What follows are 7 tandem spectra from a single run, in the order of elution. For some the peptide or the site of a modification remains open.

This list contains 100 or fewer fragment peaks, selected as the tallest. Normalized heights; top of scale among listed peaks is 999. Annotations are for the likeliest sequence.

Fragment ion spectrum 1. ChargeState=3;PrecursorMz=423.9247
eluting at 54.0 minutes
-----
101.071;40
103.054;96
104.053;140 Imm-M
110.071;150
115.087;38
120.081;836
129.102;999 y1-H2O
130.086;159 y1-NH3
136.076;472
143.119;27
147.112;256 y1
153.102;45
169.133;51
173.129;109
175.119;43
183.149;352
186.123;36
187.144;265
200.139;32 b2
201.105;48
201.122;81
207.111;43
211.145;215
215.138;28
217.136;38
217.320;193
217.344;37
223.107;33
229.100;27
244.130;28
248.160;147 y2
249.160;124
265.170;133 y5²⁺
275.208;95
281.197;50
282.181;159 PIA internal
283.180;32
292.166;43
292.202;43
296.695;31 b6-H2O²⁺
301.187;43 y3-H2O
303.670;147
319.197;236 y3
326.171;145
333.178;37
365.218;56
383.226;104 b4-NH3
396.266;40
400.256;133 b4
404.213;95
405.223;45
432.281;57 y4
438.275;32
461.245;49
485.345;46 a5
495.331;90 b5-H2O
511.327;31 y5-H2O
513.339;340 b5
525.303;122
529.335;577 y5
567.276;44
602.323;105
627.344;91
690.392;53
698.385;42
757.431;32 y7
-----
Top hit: GK(+14.02)ISLPMPIATK
Match confidence: more likely than not

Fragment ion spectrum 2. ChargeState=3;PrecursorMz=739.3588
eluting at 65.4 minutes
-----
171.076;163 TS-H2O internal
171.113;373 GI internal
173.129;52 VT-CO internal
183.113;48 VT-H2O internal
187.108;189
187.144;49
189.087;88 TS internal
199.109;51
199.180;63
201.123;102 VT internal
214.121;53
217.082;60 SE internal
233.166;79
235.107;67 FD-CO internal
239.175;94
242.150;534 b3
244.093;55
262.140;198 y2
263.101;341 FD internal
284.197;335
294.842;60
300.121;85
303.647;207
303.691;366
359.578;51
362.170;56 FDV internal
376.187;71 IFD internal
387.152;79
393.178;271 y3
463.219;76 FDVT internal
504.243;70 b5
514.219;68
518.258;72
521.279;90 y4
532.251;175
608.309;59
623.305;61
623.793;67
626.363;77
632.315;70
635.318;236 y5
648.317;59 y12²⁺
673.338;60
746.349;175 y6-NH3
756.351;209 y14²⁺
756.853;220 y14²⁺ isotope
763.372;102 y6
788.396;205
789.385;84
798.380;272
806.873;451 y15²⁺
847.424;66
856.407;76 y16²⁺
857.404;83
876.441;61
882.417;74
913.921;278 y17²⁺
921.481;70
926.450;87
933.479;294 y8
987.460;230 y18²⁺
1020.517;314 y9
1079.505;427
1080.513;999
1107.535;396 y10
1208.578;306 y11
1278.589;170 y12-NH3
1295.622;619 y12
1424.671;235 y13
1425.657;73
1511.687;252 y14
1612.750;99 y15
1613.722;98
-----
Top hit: AGIFDVTSESTSSGLQNKMDK with an M+1 precursor
Match confidence: almost certain

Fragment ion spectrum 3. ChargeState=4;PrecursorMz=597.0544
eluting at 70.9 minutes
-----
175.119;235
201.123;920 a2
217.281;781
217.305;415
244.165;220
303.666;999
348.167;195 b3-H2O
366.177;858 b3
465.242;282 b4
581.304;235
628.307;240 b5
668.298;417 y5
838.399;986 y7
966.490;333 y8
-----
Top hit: DLHVYYGEKEAIKGIDMQFK with an M+1 precursor
Match confidence: highly likely

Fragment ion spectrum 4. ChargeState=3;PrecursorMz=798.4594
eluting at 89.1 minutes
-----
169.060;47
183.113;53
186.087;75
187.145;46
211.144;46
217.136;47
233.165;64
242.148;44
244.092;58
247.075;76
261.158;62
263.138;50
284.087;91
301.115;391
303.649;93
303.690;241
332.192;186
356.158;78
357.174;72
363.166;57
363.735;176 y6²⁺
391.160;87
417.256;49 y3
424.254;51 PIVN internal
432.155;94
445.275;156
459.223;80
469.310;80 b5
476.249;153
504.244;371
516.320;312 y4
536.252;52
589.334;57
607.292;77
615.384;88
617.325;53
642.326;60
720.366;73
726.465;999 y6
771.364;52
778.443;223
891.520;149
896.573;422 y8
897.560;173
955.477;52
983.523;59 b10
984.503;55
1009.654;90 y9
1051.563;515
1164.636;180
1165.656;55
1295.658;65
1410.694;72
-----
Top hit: AGKLVQVGDDISAELGIPIVNKR with an M+1 precursor
Match confidence: highly likely

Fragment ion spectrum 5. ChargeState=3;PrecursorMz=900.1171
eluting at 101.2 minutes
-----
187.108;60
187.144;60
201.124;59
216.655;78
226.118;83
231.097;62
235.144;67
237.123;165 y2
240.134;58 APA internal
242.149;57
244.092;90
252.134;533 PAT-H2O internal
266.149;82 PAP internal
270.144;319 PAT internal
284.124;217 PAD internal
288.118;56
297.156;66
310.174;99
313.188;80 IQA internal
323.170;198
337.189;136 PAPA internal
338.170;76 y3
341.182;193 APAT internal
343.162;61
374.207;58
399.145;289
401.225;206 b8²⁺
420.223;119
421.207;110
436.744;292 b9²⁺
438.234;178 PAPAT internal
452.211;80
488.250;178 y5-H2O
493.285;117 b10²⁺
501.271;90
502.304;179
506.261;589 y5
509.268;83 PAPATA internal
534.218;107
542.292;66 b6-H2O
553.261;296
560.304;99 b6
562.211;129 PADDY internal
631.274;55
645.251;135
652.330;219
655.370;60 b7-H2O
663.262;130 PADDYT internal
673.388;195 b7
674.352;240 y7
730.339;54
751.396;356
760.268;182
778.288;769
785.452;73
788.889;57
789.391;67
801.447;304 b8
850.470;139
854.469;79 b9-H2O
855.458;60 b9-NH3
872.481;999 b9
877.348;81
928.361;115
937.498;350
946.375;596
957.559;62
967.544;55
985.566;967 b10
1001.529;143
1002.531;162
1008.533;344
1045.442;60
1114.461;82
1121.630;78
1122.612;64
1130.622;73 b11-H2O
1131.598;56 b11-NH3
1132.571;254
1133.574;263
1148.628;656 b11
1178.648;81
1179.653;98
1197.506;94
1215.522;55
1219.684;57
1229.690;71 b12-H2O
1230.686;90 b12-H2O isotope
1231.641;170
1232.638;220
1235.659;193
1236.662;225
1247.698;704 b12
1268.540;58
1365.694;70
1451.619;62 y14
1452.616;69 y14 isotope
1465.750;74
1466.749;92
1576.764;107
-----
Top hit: KGSVTSIQAIYVPADDYTDPAPATAF
Match confidence: highly likely

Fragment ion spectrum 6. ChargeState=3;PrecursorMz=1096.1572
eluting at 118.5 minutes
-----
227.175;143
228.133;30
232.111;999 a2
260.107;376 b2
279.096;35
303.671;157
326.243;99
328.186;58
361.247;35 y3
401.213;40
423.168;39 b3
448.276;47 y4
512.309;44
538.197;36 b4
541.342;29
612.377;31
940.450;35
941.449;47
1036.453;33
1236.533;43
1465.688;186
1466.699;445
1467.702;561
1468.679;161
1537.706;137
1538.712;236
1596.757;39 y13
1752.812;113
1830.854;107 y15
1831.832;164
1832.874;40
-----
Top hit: C(+57.02)VYDSGQDMNITAPHFYQAYEEAFSKLT with an M+1 precursor
Match confidence: highly likely

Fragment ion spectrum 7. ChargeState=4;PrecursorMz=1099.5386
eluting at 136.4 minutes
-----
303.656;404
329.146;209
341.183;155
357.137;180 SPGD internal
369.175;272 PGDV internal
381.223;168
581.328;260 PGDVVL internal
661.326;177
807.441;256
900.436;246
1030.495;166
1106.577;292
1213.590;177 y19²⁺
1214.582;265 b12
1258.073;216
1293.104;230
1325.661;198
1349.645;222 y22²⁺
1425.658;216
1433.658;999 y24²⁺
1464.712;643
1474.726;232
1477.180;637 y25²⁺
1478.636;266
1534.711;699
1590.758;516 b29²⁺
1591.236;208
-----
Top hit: IAFQEASPGDVVLLSPANASWDMYKNFEVRGDEFITTFK with an M+2 precursor
Match confidence: about even
Alternatives: IAFQ(+0.98)EASPGDVVLLSPANASWDMYKNFEVRGDEFITTFK with an M+1 precursor, less likely; IAFQEASPGDVVLLSPANASWDMYKN(+0.98)FEVRGDEFITTFK with an M+1 precursor, less likely

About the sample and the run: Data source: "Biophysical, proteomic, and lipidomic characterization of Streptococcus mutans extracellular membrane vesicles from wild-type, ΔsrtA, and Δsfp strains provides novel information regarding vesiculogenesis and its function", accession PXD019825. Organism(s): Streptococcus mutans serotype C. Experimental condition: material: cytoplasmic membrane; medium: Terleckyj defined medium; genotype: wild type. Cleavage enzyme: trypsin. MS/MS acquired on Q Exactive HF.